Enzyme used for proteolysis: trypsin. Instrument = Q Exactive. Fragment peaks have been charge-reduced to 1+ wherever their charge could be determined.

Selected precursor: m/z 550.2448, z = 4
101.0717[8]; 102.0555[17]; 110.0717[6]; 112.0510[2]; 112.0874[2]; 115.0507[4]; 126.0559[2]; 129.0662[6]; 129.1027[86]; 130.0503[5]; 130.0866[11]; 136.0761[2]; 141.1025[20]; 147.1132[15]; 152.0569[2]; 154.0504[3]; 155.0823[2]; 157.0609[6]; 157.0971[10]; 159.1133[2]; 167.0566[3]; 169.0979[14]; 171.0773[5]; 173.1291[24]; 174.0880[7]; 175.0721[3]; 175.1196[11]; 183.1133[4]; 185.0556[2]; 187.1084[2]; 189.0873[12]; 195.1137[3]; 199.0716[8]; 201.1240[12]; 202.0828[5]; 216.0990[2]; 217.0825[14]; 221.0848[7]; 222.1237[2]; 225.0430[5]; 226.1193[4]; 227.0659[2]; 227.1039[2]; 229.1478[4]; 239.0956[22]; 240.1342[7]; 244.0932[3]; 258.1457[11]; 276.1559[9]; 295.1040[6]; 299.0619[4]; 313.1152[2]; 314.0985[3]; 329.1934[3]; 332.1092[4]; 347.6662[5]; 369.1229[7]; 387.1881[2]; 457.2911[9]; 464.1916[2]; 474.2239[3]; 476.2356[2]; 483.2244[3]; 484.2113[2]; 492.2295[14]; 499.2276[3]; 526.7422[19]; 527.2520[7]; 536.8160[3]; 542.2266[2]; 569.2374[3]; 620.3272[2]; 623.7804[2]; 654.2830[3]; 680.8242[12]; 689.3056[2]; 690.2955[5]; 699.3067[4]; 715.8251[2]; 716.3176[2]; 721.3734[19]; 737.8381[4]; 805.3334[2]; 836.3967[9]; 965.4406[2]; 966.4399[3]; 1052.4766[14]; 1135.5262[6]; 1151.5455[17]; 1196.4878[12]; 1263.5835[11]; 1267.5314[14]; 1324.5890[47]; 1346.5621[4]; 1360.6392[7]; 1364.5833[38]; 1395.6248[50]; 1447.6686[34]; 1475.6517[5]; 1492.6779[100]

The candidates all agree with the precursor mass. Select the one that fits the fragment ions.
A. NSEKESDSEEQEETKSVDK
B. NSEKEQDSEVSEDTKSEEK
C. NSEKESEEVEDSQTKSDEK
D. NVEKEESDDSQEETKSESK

Choice B (NSEKEQDSEVSEDTKSEEK).

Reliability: 0.99
Ion assignments:
147.1132: y1+
276.1559: y2+
492.2295: y4+
620.3272: y5+
721.3734: y6+
836.3967: y7+
965.4406: y8+
483.2244: y8++
1052.4766: y9+
526.7422: y9++
1151.5455: y10+
202.0828: b2+
716.3176: b6+
129.1027: y1-H2O+
130.0866: y1-NH3+
258.1457: y2-H2O+
387.1881: y3-H2O+
474.2239: y4-H2O+
185.0556: b2-NH3+
313.1152: b3-H2O+
314.0985: b3-NH3+
174.0880: a2+
101.0717: Imm-Q
102.0555: Imm-E